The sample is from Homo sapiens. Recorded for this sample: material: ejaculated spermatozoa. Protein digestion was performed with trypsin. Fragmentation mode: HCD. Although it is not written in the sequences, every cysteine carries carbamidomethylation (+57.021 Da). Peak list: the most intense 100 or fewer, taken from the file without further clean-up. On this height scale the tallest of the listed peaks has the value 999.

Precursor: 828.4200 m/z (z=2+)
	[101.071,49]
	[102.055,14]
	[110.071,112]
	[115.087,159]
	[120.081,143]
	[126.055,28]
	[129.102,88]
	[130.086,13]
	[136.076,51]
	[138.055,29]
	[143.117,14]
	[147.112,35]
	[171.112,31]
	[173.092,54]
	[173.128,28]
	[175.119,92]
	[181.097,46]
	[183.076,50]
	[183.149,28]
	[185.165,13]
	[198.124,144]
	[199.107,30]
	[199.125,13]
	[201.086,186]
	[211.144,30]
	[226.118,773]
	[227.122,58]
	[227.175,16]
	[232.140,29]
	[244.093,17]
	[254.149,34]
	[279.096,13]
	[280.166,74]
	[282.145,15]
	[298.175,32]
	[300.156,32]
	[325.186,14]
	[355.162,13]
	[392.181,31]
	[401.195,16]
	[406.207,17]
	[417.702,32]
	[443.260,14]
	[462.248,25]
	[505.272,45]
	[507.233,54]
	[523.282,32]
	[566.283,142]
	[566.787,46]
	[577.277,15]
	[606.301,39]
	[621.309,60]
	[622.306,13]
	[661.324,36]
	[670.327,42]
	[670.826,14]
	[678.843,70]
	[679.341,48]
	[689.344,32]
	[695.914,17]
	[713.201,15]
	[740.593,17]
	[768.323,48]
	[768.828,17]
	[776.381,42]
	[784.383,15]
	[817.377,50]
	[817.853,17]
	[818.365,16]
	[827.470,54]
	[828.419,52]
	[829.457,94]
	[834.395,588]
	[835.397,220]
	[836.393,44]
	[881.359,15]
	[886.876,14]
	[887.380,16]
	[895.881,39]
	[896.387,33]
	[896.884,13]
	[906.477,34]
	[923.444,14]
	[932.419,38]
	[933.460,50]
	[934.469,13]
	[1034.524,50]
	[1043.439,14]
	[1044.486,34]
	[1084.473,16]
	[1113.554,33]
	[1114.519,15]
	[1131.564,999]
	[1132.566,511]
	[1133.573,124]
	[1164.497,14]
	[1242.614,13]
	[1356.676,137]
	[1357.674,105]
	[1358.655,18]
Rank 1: EAVPQPTVPLGTCMR
Probability correct: 0.99
Other candidates: nothing close
Elemental formula: C70H118N20O22S2
Error: +5.0 ppm
Explained intensity: 73%
Cleavages seen: 6 of 14
Neutral mass: 1654.825 Da
Residues the ladder does not order: E1-A2, P4-Q5, P6-T7, P9-M14
Labelled peaks:
- 101.071: imm Q
- 102.055: a1
- 143.117: internal AV-CO
- 171.112: internal AV
- 173.092: a2
- 175.119: y1
- 181.097: internal PT-H2O
- 183.076: b2-H2O
- 183.149: internal PL-CO
- 198.124: internal PQ-CO
- 199.107: internal PT
- 199.125: internal PQ-CO isotope
- 201.086: b2
- 211.144: internal PL
- 226.118: internal PQ
- 227.122: internal PQ isotope
- 280.166: internal PTV-H2O
- 282.145: b3-H2O
- 298.175: internal PTV
- 300.156: b3
- 325.186: internal VPQ
- 417.702: y7++
- 566.283: y10++
- 566.787: y10++ isotope
- 621.309: y11-H2O++
- 670.327: y12-NH3++
- 670.826: y12-NH3++ isotope
- 678.843: y12++
- 679.341: y12++ isotope
- 817.377: y7-NH3
- 828.419: p++
- 834.395: y7
- 835.397: y7 isotope
- 836.393: y7 2nd isotope
- 933.460: y8
- 934.469: y8 isotope
- 1113.554: y10-H2O
- 1131.564: y10
- 1132.566: y10 isotope
- 1133.573: y10 2nd isotope
- 1356.676: y12
- 1357.674: y12 isotope